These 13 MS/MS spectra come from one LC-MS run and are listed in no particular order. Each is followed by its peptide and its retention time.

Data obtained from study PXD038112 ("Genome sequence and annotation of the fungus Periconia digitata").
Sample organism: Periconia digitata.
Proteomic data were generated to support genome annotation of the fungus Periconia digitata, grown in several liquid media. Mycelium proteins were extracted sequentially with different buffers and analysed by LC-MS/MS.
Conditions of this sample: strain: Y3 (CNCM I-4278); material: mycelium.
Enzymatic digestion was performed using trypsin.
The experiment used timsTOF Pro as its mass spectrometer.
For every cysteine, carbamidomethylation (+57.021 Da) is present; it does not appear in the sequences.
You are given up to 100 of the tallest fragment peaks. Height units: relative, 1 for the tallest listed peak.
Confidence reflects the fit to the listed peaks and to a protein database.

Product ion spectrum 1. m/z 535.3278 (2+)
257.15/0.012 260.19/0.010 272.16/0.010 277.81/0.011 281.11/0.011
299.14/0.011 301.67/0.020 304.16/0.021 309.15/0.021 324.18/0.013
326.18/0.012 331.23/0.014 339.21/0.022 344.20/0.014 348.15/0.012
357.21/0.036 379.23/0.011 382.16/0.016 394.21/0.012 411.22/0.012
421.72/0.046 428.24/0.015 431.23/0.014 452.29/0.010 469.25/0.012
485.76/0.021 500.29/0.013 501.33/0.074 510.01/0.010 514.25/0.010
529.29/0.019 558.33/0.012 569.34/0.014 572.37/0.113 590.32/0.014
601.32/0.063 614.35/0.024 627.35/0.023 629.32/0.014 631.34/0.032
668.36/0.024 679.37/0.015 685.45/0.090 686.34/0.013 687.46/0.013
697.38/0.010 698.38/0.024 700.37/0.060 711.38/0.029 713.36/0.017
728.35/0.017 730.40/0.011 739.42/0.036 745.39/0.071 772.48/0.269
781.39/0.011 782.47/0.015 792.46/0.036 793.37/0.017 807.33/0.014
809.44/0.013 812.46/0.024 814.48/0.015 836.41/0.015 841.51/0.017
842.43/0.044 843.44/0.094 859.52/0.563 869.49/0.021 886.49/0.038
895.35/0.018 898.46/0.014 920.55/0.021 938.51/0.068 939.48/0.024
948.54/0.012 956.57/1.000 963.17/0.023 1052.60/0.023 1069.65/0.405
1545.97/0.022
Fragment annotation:
ion	m/z
y10+	956.57
y9+	859.52
precursor+	1069.65
y8+	772.48
y6+	572.37
y7+	685.45
y5+	501.33
b9-H2O+	792.46
b8+	739.42
y9-H2O+	841.51
y3+	331.23
y2+	260.19
SIA internal	272.16
Interpretation: IPSSIAAVALK [confident]
Eluted at 28.2 min

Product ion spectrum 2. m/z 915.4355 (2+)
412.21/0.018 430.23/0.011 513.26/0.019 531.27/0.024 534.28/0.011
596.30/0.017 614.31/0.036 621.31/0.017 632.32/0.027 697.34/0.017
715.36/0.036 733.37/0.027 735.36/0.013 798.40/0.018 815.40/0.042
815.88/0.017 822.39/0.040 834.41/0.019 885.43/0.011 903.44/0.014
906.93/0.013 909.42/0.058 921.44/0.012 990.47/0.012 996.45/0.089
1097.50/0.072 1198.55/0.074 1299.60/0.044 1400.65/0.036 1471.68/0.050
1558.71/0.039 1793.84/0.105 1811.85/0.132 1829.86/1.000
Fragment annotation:
ion	m/z
precursor+	1829.86
y11+	996.45
y13+	1198.55
y12+	1097.50
y10+	909.42
y16+	1471.68
y14+	1299.60
y9+	822.39
y17+	1558.71
y15+	1400.65
b8-H2O+	715.36
b7-H2O+	614.31
b8+	733.37
b7+	632.32
b6+	531.27
b6-H2O+	513.26
b9+	834.41
b5-H2O+	412.21
y7+	621.31
b10-H2O+	903.44
y8+	735.36
precursor-NH3++	906.93
b11-H2O+	990.47
b10+	921.44
y6+	534.28
b5+	430.23
Interpretation: SLASATTTTSSSNSSTAAGK [confident]
Eluted at 10.2 min

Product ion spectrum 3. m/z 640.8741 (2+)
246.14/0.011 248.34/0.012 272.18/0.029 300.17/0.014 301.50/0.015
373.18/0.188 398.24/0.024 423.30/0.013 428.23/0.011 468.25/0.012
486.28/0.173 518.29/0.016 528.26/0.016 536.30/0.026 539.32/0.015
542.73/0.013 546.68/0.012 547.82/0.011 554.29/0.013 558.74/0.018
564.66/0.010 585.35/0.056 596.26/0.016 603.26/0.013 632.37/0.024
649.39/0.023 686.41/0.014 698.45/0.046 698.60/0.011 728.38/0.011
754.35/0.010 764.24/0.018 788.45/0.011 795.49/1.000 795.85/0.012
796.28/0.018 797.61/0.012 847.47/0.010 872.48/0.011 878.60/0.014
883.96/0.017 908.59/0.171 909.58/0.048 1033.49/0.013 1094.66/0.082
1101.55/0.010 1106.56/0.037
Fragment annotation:
ion	m/z
b7+	795.49
b3+	373.18
y4+	486.28
y8+	908.59
y9+	1094.66
y5+	585.35
y6+	698.45
precursor-NH3++	632.37
y9-NH3++	539.32
WL internal	300.17
b4-H2O+	468.25
Interpretation: SVWLPIVPELK [confident]
Eluted at 38.8 min

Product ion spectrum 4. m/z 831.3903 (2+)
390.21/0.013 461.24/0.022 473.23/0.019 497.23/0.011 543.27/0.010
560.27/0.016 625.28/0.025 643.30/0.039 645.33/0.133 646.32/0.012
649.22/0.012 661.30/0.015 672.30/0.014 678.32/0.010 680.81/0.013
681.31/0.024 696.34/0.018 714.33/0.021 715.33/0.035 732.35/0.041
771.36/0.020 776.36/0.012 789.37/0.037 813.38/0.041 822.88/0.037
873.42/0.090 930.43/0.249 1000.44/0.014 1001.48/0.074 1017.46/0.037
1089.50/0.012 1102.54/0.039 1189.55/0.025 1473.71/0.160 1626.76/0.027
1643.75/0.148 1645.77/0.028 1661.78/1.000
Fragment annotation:
ion	m/z
precursor+	1661.78
y9+	930.43
y15+	1473.71
y6+	645.33
y8+	873.42
y10+	1001.48
b8+	732.35
b7-H2O+	643.30
y11+	1102.54
b9+	789.37
precursor-NH3++	822.88
b11+	1017.46
b8-NH3+	715.33
y12+	1189.55
y4+	461.24
b8-H2O+	714.33
b9-H2O+	771.36
b5+	473.23
b6+	560.27
b7+	661.30
y14-NH3++	672.30
b11-NH3+	1000.44
y3+	390.21
y14++	680.81
y7+	776.36
Interpretation: STLGNSTAGPMPSAQSR [confident]
Eluted at 15.2 min

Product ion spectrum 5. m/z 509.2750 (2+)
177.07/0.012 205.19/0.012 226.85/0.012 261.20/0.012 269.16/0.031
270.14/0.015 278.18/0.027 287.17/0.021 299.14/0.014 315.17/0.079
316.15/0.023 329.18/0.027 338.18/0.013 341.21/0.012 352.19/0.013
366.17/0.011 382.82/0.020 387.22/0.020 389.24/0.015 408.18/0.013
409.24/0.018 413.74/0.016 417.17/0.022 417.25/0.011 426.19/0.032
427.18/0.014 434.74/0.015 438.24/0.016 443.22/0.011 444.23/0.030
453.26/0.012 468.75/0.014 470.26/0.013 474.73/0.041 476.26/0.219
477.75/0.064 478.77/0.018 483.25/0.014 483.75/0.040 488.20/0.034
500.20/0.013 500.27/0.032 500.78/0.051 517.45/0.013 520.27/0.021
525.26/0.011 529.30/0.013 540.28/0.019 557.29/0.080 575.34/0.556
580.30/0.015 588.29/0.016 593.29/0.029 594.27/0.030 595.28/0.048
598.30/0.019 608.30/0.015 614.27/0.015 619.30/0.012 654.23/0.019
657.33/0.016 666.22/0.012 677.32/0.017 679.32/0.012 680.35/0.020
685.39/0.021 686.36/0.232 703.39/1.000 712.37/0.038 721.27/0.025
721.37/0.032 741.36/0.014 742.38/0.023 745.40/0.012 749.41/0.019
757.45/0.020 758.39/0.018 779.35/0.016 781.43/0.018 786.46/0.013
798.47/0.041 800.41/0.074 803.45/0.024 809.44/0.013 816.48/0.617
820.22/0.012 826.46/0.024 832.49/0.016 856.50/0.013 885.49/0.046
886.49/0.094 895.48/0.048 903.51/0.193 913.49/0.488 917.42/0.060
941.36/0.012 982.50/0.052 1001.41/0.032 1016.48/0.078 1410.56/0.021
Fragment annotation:
ion	m/z
y6+	703.39
y7+	816.48
y5+	575.34
y6-NH3+	686.36
y4+	476.26
y8+	903.51
y8-NH3+	886.49
b3+	315.17
precursor-NH3++	500.78
y8-H2O+	885.49
y7-H2O+	798.47
precursor-H2O++	500.27
b4-NH3+	426.19
SLQ internal	329.18
a3+	287.17
y6-H2O+	685.39
y3+	389.24
y6++	352.19
b5-NH3+	525.26
b4+	443.22
Interpretation: NSLQVSELK [confident]
Eluted at 16.5 min

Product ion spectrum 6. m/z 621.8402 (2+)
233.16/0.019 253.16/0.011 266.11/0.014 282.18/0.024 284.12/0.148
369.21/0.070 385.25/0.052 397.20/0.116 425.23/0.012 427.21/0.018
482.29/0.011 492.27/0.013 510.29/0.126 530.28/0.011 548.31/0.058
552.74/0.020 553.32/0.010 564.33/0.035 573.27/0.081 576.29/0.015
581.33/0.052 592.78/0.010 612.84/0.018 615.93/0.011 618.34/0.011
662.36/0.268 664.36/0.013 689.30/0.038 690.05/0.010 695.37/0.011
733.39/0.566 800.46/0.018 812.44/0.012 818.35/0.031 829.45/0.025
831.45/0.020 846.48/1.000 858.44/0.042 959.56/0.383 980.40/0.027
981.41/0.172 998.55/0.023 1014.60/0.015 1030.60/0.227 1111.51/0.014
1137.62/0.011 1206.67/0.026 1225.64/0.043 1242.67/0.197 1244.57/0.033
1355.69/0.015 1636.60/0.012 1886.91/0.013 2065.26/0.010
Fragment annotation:
ion	m/z
y7+	846.48
y6+	733.39
y8+	959.56
y5+	662.36
y9+	1030.60
b3+	284.12
b5+	510.29
b4+	397.20
a4+	369.21
y4+	548.31
y3+	385.25
b6+	581.33
b8+	858.44
y10++	564.33
y7-NH3+	829.45
PAI internal	282.18
precursor-H2O++	612.84
b3-H2O+	266.11
b5-H2O+	492.27
a5+	482.29
b7+	695.37
Interpretation: DPAILANYPLR [confident]
Eluted at 31.9 min

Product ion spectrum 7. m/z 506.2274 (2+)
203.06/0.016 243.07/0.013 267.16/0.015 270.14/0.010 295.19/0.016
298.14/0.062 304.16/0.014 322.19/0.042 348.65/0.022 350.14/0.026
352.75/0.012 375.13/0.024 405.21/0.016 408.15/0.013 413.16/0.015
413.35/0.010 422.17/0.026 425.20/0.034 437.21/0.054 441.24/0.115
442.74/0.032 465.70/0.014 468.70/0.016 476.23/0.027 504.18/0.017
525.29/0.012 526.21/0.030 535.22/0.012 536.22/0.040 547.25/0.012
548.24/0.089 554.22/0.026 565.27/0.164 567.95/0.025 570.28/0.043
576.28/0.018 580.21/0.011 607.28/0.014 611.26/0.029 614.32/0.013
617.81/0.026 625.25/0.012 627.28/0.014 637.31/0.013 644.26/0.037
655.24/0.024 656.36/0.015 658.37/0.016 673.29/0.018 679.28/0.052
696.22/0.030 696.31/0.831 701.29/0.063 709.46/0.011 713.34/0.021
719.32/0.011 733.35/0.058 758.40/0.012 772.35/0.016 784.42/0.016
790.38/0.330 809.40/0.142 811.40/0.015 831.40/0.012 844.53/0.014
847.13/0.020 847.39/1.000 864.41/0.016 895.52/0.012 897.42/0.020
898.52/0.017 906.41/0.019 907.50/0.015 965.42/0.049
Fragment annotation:
ion	m/z
y5+	696.31
y4+	565.27
y6+	809.40
y4-NH3+	548.24
b3-H2O+	298.14
y3+	437.21
y5-NH3+	679.28
y2+	322.19
MQD internal	375.13
y5++	348.65
b2+	203.06
y6++	405.21
y4-H2O+	547.25
Interpretation: DSIMQDFR [confident]
Eluted at 27.4 min

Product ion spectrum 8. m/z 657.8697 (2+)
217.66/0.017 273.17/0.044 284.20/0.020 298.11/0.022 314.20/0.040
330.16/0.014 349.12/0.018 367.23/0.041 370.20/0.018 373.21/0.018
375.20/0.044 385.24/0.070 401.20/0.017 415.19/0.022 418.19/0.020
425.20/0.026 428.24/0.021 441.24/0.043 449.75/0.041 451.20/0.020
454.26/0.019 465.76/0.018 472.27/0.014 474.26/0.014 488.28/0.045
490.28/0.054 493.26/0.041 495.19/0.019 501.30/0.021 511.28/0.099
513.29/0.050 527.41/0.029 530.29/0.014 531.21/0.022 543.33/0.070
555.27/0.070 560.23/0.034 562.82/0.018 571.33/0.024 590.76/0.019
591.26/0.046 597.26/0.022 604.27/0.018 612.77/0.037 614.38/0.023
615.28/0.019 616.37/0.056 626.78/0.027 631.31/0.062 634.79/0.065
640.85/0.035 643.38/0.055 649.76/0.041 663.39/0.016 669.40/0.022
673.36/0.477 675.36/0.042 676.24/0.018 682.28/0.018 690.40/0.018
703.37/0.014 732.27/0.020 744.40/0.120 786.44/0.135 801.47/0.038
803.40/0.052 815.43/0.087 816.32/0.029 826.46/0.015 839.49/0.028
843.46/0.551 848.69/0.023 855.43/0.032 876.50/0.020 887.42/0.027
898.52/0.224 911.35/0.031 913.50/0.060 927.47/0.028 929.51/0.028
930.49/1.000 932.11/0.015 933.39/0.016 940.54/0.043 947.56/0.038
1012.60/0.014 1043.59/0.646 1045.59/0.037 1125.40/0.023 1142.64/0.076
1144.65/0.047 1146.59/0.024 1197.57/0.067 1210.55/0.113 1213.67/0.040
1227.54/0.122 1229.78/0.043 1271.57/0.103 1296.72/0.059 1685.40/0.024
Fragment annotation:
ion	m/z
y9+	930.49
y10+	1043.59
y8+	843.46
y6+	673.36
y7+	786.44
b6-H2O+	511.28
y11+	1142.64
b4+	385.24
y10-H2O++	513.29
y4+	488.28
y3+	375.20
b10+	940.54
b4-H2O+	367.23
y12+	1213.67
AVL internal	284.20
b5-H2O+	454.26
y11-H2O++	562.82
y9++	465.76
b5+	472.27
Interpretation: TAVLSGLGQIAER [confident]
Eluted at 29.6 min

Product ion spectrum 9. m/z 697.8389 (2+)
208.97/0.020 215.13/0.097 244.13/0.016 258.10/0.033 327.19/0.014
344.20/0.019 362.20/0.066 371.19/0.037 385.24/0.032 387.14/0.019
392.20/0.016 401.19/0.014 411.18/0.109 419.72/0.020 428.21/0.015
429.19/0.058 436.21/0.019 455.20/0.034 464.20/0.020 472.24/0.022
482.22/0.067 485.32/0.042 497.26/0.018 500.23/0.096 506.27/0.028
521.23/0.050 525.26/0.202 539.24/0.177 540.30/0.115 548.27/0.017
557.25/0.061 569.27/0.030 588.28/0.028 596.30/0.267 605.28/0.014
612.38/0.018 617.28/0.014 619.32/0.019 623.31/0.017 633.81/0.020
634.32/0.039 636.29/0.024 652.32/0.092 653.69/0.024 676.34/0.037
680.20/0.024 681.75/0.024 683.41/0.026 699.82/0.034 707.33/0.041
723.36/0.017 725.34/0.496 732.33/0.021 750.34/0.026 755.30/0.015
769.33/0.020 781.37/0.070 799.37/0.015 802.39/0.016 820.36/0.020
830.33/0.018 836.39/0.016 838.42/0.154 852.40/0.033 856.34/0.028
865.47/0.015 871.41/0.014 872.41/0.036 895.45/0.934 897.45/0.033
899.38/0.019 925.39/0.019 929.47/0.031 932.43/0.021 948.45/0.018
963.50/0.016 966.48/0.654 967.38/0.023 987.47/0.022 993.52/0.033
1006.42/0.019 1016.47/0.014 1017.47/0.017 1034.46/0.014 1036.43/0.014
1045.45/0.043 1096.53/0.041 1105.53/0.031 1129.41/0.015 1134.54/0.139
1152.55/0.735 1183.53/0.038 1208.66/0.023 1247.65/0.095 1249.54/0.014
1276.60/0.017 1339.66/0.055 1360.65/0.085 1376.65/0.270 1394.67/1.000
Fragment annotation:
ion	m/z
precursor+	1394.67
y8+	895.45
y11+	1152.55
y9+	966.48
y6+	725.34
y5+	596.30
y4+	525.26
b6-H2O+	539.24
y7+	838.42
b11+	1134.54
b4-H2O+	411.18
a2+	215.13
b5+	500.23
b7-H2O+	652.32
b8-H2O+	781.37
b5-H2O+	482.22
y3+	362.20
b6+	557.25
b4+	429.19
y6-H2O+	707.33
LGEA internal	371.19
b9-H2O+	852.40
a5+	472.24
y7++	419.72
y10++	548.27
y2-NH3+	244.13
b8+	799.37
Interpretation: ELGEAGLEAYTNK [confident]
Eluted at 23.8 min

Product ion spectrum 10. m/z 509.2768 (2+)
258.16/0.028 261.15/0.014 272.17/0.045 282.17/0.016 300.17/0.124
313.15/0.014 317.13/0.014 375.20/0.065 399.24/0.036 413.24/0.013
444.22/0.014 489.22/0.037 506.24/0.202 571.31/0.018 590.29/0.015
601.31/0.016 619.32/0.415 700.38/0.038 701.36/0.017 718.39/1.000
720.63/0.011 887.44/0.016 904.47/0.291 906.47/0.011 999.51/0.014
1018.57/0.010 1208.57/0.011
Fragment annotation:
ion	m/z
y7+	718.39
y6+	619.32
y8+	904.47
y5+	506.24
b2+	300.17
y4+	375.20
a2+	272.17
b3+	399.24
y7-NH3+	701.36
y8-NH3+	887.44
y3+	261.15
y8-NH3++	444.22
Interpretation: IWVIMNGGK [confident]
Eluted at 28.8 min

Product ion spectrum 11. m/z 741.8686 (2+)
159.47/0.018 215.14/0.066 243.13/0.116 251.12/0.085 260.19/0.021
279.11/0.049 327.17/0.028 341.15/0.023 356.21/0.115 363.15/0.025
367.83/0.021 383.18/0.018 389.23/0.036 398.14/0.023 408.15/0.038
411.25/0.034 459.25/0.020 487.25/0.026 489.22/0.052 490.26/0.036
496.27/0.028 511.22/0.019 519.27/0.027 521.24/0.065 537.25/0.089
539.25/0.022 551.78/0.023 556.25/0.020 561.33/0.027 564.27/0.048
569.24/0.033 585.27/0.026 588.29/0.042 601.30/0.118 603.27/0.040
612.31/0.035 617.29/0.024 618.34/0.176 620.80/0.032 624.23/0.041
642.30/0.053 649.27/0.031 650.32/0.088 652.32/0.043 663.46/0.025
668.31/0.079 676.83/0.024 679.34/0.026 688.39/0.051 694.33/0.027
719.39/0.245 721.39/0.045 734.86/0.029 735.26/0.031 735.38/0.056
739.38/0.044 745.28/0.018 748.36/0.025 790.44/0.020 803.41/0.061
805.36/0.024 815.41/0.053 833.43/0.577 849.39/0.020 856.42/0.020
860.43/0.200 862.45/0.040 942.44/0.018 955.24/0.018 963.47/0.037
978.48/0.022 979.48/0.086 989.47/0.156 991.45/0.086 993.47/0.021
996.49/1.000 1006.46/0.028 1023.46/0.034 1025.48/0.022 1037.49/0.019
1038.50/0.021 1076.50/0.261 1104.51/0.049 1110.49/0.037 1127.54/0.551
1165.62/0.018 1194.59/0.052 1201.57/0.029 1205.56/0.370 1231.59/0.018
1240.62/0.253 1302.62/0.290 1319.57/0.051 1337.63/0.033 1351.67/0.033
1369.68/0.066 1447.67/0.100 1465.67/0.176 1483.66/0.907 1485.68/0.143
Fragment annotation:
ion	m/z
y9+	996.49
y8+	833.43
y10+	1127.54
b11-H2O+	1205.56
b10-H2O+	1076.50
y11+	1240.62
y7+	719.39
y6+	618.34
y6-NH3+	601.30
b2+	243.13
b3+	356.21
b5+	650.32
y9-NH3+	979.48
y12+	1369.68
a2+	215.14
y8-H2O+	815.41
y10++	564.27
y10-NH3+	1110.49
y3+	389.23
y11-NH3++	612.31
y12-H2O+	1351.67
y11++	620.80
y5+	561.33
b4+	487.25
y12-NH3++	676.83
y9-H2O+	978.48
y2+	260.19
b9+	993.47
Interpretation: IEIMYNTGATEIK [confident]
Eluted at 28.0 min

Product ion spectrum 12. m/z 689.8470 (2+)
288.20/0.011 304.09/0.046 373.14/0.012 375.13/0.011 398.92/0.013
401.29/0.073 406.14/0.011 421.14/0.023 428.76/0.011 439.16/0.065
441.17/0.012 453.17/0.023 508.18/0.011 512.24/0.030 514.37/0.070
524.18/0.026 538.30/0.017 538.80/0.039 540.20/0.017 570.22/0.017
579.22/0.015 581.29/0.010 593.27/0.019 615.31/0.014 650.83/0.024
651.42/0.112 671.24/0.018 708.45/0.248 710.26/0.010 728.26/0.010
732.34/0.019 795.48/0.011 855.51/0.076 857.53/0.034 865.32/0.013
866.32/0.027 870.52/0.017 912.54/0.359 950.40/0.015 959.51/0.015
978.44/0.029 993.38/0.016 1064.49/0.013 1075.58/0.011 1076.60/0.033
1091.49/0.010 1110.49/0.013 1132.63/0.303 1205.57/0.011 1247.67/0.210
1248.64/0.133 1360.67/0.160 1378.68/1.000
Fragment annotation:
ion	m/z
precursor+	1378.68
y8+	912.54
y10+	1132.63
y6+	708.45
y5+	651.42
y7+	855.51
y3+	401.29
y4+	514.37
b3+	304.09
b5+	524.18
b6+	671.24
y9++	538.30
y11-H2O++	615.31
b8+	865.32
y2+	288.20
y9+	1075.58
b7+	728.26
b10+	1091.49
b7-H2O+	710.26
Interpretation: MDGYGFGHLILR [confident]
Eluted at 31.3 min

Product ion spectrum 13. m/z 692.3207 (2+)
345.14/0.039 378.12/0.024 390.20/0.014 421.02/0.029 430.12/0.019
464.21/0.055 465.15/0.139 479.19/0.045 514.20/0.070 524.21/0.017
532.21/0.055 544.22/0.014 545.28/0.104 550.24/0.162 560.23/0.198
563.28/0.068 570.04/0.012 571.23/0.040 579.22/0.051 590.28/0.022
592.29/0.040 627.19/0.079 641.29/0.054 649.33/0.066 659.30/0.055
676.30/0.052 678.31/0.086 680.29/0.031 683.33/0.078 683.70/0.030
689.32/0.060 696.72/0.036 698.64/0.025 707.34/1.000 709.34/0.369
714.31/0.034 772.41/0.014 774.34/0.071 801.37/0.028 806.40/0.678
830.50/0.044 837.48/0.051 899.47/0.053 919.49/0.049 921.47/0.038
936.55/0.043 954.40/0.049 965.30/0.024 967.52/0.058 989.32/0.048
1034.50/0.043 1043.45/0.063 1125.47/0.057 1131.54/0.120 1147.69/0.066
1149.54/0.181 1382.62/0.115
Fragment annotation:
ion	m/z
y7+	707.34
y8+	806.40
b5-H2O+	560.23
y11+	1149.54
b4+	465.15
y11-H2O+	1131.54
y5-H2O+	545.28
precursor-H2O++	683.33
y5+	563.28
y7-H2O+	689.32
b6-H2O+	659.30
y9+	919.49
y10+	1034.50
Interpretation: SFDDLVGSDGMLK [confident]
Eluted at 33.3 min